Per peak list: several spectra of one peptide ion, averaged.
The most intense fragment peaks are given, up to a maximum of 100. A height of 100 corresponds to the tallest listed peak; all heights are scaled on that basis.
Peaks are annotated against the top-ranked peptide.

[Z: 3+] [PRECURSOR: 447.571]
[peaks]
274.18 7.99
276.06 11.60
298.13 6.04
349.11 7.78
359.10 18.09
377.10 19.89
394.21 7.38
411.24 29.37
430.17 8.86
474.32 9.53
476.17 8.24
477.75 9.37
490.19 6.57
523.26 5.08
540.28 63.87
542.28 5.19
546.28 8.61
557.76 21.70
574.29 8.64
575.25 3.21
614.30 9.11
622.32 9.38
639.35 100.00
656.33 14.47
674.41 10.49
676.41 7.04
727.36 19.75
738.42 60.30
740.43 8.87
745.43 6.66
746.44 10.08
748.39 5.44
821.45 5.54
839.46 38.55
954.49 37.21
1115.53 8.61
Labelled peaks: y2+ at 274.18, C[+57.0215]D internal at 276.06, C[+57.0215]DT-H2O internal at 359.10, C[+57.0215]DT internal at 377.10, y3-NH3+ at 394.21, y3+ at 411.24, C[+57.0215]DTV internal at 476.17, y8++ at 477.75, LC[+57.0215]DT internal at 490.19, y4-NH3+ at 523.26, y4+ at 540.28, y9++ at 557.76, y10++ at 614.30, y5-NH3+ at 622.32, y5+ at 639.35, y6+ at 738.42, y7-H2O+ at 821.45, y7+ at 839.46, y8+ at 954.49
Potential peptides:
1. LLC[+57.0215]DTVVEHVR, 99%
Elemental formula: C57H97N17O18S; Monoisotopic mass: 1339.6918 Da; Matched intensity: 76%; Order not shown by the fragments: V10-R11

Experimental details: The origin of the sample is Zea mays. The experiment used CID for fragmentation.